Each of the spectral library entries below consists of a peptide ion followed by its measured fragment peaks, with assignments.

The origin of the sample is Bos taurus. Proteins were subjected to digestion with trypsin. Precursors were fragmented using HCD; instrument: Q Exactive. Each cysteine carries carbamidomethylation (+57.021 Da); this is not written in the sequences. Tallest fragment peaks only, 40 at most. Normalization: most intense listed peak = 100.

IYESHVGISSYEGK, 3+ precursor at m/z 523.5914
productMz=147.113; i=23.1; id=y1 | productMz=175.119; i=9.1 | productMz=185.165; i=17.1 | productMz=201.123; i=22.4 | productMz=204.134; i=20.4; id=y2
productMz=213.032; i=9.3 | productMz=213.160; i=12.3 | productMz=225.098; i=10.2 | productMz=229.118; i=9.2 | productMz=249.159; i=28.2; id=a2
productMz=265.118; i=10.4 | productMz=293.114; i=10.4 | productMz=294.181; i=8.7 | productMz=303.986; i=14.8 | productMz=354.140; i=10.2; id=int. ESH
productMz=467.193; i=100.0 | productMz=506.260; i=10.1 | productMz=515.262; i=11.6 | productMz=538.773; i=12.2; id=y10(2+) | productMz=556.319; i=24.3
productMz=582.288; i=9.4; id=y11(2+) | productMz=637.803; i=10.8; id=y12-H2O(2+) | productMz=647.322; i=24.1 | productMz=670.310; i=14.7; id=y6 | productMz=688.354; i=22.3
productMz=707.285; i=14.4 | productMz=728.341; i=27.6; id=y13(2+) | productMz=760.407; i=10.2 | productMz=782.357; i=10.0 | productMz=783.360; i=22.6
productMz=819.396; i=12.5 | productMz=831.433; i=12.0 | productMz=832.426; i=12.0 | productMz=833.429; i=18.7 | productMz=836.326; i=23.1
productMz=840.407; i=37.5; id=y8 | productMz=898.380; i=15.3 | productMz=933.377; i=25.5 | productMz=939.482; i=17.0; id=y9 | productMz=946.482; i=11.1
ID confidence: high, 99%

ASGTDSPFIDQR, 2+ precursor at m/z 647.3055
productMz=147.113; i=13.9 | productMz=159.076; i=8.1; id=b2 | productMz=175.119; i=11.9; id=y1 | productMz=185.092; i=8.4 | productMz=213.033; i=25.7
productMz=215.859; i=45.7 | productMz=217.082; i=6.2 | productMz=218.149; i=6.1 | productMz=221.128; i=22.3 | productMz=244.093; i=6.3
productMz=288.118; i=10.5 | productMz=303.177; i=17.2; id=y2 | productMz=303.983; i=12.2 | productMz=338.145; i=9.4 | productMz=359.155; i=15.9
productMz=418.201; i=5.8; id=y3 | productMz=419.251; i=50.9 | productMz=426.762; i=11.1 | productMz=430.298; i=6.3 | productMz=435.258; i=20.7
productMz=440.212; i=7.0 | productMz=451.230; i=11.6 | productMz=533.805; i=10.1 | productMz=589.285; i=12.4 | productMz=614.774; i=6.4
productMz=629.318; i=19.6 | productMz=636.941; i=7.3 | productMz=690.329; i=6.3 | productMz=740.445; i=6.0 | productMz=775.409; i=30.4; id=y6
productMz=803.420; i=7.9 | productMz=837.495; i=100.0 | productMz=862.437; i=15.0; id=y7 | productMz=863.455; i=7.2 | productMz=869.503; i=9.1
productMz=908.531; i=14.9 | productMz=942.454; i=7.1 | productMz=977.471; i=11.0; id=y8 | productMz=1020.475; i=8.8 | productMz=1046.490; i=14.4
ID confidence: high, 99%